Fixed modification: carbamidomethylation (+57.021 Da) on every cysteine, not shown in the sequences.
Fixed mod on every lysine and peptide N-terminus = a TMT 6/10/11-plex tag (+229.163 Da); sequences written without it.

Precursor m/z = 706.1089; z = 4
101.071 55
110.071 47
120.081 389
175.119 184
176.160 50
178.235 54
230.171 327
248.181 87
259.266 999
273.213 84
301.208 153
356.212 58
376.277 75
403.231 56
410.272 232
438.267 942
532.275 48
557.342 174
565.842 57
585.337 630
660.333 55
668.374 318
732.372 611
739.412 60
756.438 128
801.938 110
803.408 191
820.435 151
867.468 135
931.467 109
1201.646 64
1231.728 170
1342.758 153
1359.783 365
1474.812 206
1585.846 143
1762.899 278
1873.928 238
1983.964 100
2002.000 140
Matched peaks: 175.12 = y(1) +R, 403.23 = y(3) +LD, 532.28 = y(4) +E, 660.33 = y(5) +Q, 565.84 = y(7)(2+) +LK, 1231.73 = y(8) +T, 1359.78 = y(9) +Q, 1474.81 = y(10) +D, 801.94 = y(11)(2+) +Q, 1762.90 = y(12) +C, 301.21 = b(1) +A, 438.27 = b(2) +H, 585.34 = b(3) +F, 732.37 = b(4) +M[+15.9949], 803.41 = b(5) +A, 931.47 = b(6) +Q, 1342.76 = y(9)-17, 1585.85 = y(11)-17, 1873.93 = y(13)-17, 2002.00 = y(14)-17, 668.37 = b(4)-64, 739.41 = b(5)-64, 867.47 = b(6)-64, 273.21 = a(1), 410.27 = a(2), 557.34 = a(3), 101.07 = imm Q, 110.07 = imm H, 120.08 = imm F, 230.17 = cleaved tag
Putative peptide: AHFM[+15.9949]AQQCQDQTLKQELDR, 99%
Elemental formula: C113[13C]8H195N33[15N]2O38S2
Precursor error: +0.4 ppm
Protein match: Uncharacterized protein YuzM (yuzM, C0H3R1)
Residues: 36-54
Measured neutral mass: 2820.406 Da

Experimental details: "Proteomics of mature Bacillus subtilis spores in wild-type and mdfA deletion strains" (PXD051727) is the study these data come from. This sample is of Bacillus subtilis PY79 origin. Sample details: strain: PY79; material: mature spores; extract: high pH reversed-phase peptide fraction; fraction: 4. The protein sample was treated with trypsin for digestion. Instrument for these spectra: Orbitrap Fusion.